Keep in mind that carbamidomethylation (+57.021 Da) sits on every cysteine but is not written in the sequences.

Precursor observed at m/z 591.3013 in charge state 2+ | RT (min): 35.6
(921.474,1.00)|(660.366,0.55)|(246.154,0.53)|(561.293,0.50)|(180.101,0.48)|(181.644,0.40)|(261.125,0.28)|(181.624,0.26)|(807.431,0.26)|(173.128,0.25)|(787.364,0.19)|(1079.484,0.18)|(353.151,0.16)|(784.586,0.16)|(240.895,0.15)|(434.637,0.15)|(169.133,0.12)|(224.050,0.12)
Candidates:
1. LM(ox)NFVSIDAR | secure
Mods: oxidation on M2; Theoretical neutral mass: 1180.5910 Da; Error: -2.5 ppm; Cleavages seen: 5 of 9; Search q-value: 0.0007; Protein match: Protein disulfide-isomerase (PDI1, P17967); Protein's organism: Saccharomyces cerevisiae; Termini: one end was not made by the enzyme
Assigned peaks: 246.154 y2; 261.125 b2; 561.293 y5; 660.366 y6; 807.431 y7; 921.474 y8

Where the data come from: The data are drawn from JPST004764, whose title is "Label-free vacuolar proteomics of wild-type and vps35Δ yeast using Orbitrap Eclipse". The material is from Saccharomyces cerevisiae. Conditions of this sample: strain: BY4741; material: isolated vacuoles; genotype: wild type; time: stationary phase. Protease: trypsin. Fragmentation was carried out by HCD, with Orbitrap Eclipse as the instrument.